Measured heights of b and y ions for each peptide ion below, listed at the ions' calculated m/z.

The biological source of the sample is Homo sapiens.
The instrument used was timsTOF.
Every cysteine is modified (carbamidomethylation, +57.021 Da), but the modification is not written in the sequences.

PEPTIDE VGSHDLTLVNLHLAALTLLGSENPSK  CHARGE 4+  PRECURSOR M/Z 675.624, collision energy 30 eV
381.188; 172 (b4)
416.214; 575 (y8 2+)
445.241; 243 (y4)
472.756; 393 (y9 2+)
496.215; 203 (b5)
518.775; 482 (b10 2+)
574.283; 221 (y5)
643.846; 561 (b12 2+)
650.859; 535 (y13 2+)
661.315; 186 (y6)
700.388; 234 (b13 2+)
707.401; 155 (y14 2+)
710.347; 836 (b7)
718.337; 999 (y7)
735.907; 433 (b14 2+)
771.425; 469 (b15 2+)
827.967; 424 (b16 2+)
831.421; 544 (y8)
832.473; 274 (y16 2+)
878.491; 186 (b17 2+)
922.499; 248 (b9)
935.033; 367 (b18 2+)
991.575; 429 (b19 2+)
1149.626; 186 (b11)

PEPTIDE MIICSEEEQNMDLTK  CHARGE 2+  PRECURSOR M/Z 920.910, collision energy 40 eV
248.160; 430 (y2)
476.271; 765 (y4)
518.247; 999 (b4)
721.355; 738 (y6)
849.413; 495 (y7)
863.364; 486 (b7)
978.456; 784 (y8)
992.406; 392 (b8)
1107.499; 523 (y9)
1120.465; 495 (b9)
1236.541; 280 (y10)
1323.573; 364 (y11)
1480.575; 486 (b12)
1483.604; 439 (y12)

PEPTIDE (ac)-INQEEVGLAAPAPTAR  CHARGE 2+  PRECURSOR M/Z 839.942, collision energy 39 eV
398.203; 285 (b3)
444.257; 269 (y4)
515.294; 337 (y5)
527.246; 538 (b4)
612.346; 999 (y6)
656.289; 473 (b5)
683.383; 563 (y7)
754.421; 235 (y8)
755.357; 616 (b6)
812.378; 223 (b7)
867.505; 158 (y9)
924.526; 572 (y10)
925.463; 226 (b8)
996.500; 247 (b9)
1023.595; 201 (y11)
1067.537; 127 (b10)
1152.637; 247 (y12)
1235.627; 105 (b12)
1281.680; 142 (y13)
1409.738; 87 (y14)

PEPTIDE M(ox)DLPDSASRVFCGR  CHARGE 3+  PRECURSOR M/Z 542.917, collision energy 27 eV
495.221; 114 (b9 2+)
544.756; 287 (b10 2+)
626.299; 114 (y11 2+)
682.841; 999 (y12 2+)
740.354; 381 (y13 2+)
746.303; 114 (b7)
1088.504; 85 (b10)

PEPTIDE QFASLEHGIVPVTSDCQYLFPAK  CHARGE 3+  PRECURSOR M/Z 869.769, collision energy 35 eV
218.150; 241 (y2)
276.134; 158 (b2)
315.203; 592 (y3)
435.709; 375 (b8 2+)
462.271; 339 (y4)
492.251; 288 (b9 2+)
513.758; 354 (y8 2+)
541.785; 291 (b10 2+)
575.355; 205 (y5)
590.311; 83 (b11 2+)
614.787; 342 (y10 2+)
639.846; 404 (b12 2+)
665.311; 413 (y11 2+)
676.330; 181 (b6)
690.370; 104 (b13 2+)
714.845; 285 (y12 2+)
733.886; 241 (b14 2+)
738.419; 461 (y6)
763.371; 999 (y13 2+)
812.906; 229 (y14 2+)
813.389; 321 (b7)
866.477; 143 (y7)
869.448; 380 (y15 2+)
870.410; 354 (b8)
871.414; 184 (b16 2+)
935.444; 250 (b17 2+)
966.488; 274 (y17 2+)
983.495; 125 (b9)
1016.975; 348 (b18 2+)
1026.508; 220 (y8)
1031.009; 250 (y18 2+)
1073.517; 74 (b19 2+)
1082.563; 327 (b10)
1087.551; 199 (y19 2+)
1131.067; 152 (y20 2+)
1141.535; 241 (y9)
1147.052; 291 (b20 2+)
1166.586; 250 (y21 2+)
1228.567; 161 (y10)
1278.684; 125 (b12)
1329.614; 137 (y11)
1428.683; 324 (y12)
1525.736; 303 (y13)

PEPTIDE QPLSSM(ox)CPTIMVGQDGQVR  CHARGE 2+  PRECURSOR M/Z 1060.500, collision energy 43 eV
459.267; 855 (y4)
660.302; 939 (b6)
759.374; 999 (y7)
858.443; 530 (y8)
989.483; 445 (y9)
1102.567; 951 (y10)
1262.558; 554 (b11)
1300.668; 493 (y12)

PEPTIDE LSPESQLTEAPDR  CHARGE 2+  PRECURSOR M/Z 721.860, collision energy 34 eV
387.199; 637 (y3)
427.219; 709 (b4)
458.236; 234 (y4)
587.278; 644 (y5)
642.309; 701 (b6)
688.326; 999 (y6)
755.393; 604 (b7)
801.410; 250 (y7)
929.469; 733 (y8)
985.484; 169 (b9)
1016.501; 314 (y9)
1056.521; 314 (b10)
1145.543; 395 (y10)
1242.596; 451 (y11)
1268.600; 959 (b12)

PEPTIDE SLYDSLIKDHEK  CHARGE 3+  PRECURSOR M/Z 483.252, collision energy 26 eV
276.155; 370 (y2)
385.214; 465 (y6 2+)
413.214; 271 (y3)
479.214; 309 (b4)
485.272; 999 (y8 2+)
528.241; 530 (y4)
542.785; 454 (y9 2+)
624.317; 713 (y10 2+)
656.336; 236 (y5)
680.859; 526 (y11 2+)
769.420; 477 (y6)
882.504; 240 (y7)
969.536; 370 (y8)
1084.563; 172 (y9)

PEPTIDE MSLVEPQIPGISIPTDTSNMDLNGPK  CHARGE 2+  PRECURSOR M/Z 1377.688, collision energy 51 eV
415.230; 970 (y4)
431.232; 941 (b4)
528.314; 869 (y5)
560.275; 637 (b5)
643.341; 999 (y6)
898.470; 941 (b8)
1165.629; 840 (b11)
1252.661; 970 (b12)
1365.745; 391 (b13)
1389.631; 666 (y13)